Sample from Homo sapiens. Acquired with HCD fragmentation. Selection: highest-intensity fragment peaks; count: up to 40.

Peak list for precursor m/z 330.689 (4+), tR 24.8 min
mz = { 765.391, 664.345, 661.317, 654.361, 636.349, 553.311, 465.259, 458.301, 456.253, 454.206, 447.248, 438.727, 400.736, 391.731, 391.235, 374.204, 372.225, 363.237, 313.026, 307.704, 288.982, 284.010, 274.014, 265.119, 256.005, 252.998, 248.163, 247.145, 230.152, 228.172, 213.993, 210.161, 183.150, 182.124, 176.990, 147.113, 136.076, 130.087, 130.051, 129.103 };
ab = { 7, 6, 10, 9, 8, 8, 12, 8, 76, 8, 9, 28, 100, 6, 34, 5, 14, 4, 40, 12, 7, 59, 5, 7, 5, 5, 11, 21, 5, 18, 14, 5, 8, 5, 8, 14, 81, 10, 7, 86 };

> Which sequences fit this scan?
KVYEGERPLTK
Posterior probability: 99%

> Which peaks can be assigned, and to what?
mz,ion
147.113,y1
248.163,y2
458.301,y4
307.704,y5++
372.225,y6++
400.736,y7++
465.259,y8++
228.172,b2
391.235,b3
129.103,y1-H2O
130.087,y1-NH3
230.152,y2-H2O
391.731,y7-H2O++
456.253,y8-H2O++
210.161,b2-H2O
363.237,a3
136.076,imm Y

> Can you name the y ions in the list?
y1, y2, y4, y5, y6, y7 and y8.

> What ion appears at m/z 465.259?
The annotation at m/z 465.259 is y8++, which stands for the last 8 residues (EGERPLTK), charge 2+.

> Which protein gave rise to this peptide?
Endoplasmic reticulum chaperone BiP (HSPA5, P11021), residues 464 to 474.